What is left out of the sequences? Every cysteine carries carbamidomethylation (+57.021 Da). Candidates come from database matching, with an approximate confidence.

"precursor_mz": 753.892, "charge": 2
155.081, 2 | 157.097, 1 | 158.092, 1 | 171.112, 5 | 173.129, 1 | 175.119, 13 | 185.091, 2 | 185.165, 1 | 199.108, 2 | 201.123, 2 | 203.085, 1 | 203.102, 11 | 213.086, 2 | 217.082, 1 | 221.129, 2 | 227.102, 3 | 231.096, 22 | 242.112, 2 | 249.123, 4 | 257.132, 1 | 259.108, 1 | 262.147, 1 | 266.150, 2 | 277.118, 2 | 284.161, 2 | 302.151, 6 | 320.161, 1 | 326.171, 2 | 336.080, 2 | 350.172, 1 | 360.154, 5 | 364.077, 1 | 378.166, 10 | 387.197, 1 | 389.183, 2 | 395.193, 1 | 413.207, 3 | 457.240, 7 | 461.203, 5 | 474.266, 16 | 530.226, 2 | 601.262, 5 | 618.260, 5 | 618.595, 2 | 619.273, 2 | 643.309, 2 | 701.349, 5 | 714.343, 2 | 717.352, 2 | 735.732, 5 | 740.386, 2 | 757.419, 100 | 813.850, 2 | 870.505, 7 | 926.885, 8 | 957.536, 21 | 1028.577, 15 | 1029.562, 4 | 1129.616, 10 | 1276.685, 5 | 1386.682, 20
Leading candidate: TEFTASIPSVPTTR
Match probability: 99%
Calculated monoisotopic mass: 1505.7726 Da
Matched intensity: 76%
Bond coverage: 8 of 13
Organism: Ruegeria pomeroyi
Residues whose order the peaks leave open: T1-E2, P8-V10, P11-T13
Assignments:
155.081, 2 unassigned | 157.097, 1 int(PS-CO) | 158.092, 1 y1-NH3+ | 171.112, 5 int(PT-CO) | 173.129, 1 int(SI-CO) | 175.119, 13 y1+ | 185.091, 2 int(PS) | 185.165, 1 unassigned | 199.108, 2 int(PT) | 201.123, 2 int(SI) | 203.085, 1 unassigned | 203.102, 11 a2+ | 213.086, 2 b2-H2O+ | 217.082, 1 unassigned | 221.129, 2 int(FT-CO) | 227.102, 3 unassigned | 231.096, 22 b2+ | 242.112, 2 unassigned | 249.123, 4 int(FT) | 257.132, 1 unassigned | 259.108, 1 int(EF-H2O) | 262.147, 1 unassigned | 266.150, 2 int(PSV-H2O) | 277.118, 2 int(EF) | 284.161, 2 int(PSV) | 302.151, 6 int(FTA-H2O) | 320.161, 1 int(FTA) | 326.171, 2 unassigned | 336.080, 2 unassigned | 350.172, 1 a3+ | 360.154, 5 b3-H2O+ | 364.077, 1 unassigned | 378.166, 10 b3+ | 387.197, 1 unassigned | 389.183, 2 unassigned | 395.193, 1 unassigned | 413.207, 3 unassigned | 457.240, 7 y4-NH3+ | 461.203, 5 b4-H2O+ | 474.266, 16 y4+ | 530.226, 2 unassigned | 601.262, 5 unassigned | 618.260, 5 unassigned | 618.595, 2 unassigned | 619.273, 2 b6-H2O+ | 643.309, 2 unassigned | 701.349, 5 unassigned | 714.343, 2 unassigned | 717.352, 2 unassigned | 735.732, 5 unassigned | 740.386, 2 y7-NH3+ | 757.419, 100 y7+ | 813.850, 2 unassigned | 870.505, 7 y8+ | 926.885, 8 unassigned | 957.536, 21 y9+ | 1028.577, 15 y10+ | 1029.562, 4 unassigned | 1129.616, 10 y11+ | 1276.685, 5 y12+ | 1386.682, 20 unassigned

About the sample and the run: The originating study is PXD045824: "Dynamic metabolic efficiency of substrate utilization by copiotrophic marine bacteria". The study covers Alteromonas macleodii and Ruegeria pomeroyi DSS-3. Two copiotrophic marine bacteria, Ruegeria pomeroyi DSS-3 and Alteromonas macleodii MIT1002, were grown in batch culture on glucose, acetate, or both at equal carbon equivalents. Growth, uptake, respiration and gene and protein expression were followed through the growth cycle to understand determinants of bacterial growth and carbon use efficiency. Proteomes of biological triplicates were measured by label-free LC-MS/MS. Recorded for this sample: strain: DSS-3; material: cells; medium: acetate. Digestion was done with trypsin. MS/MS acquired on Orbitrap Fusion.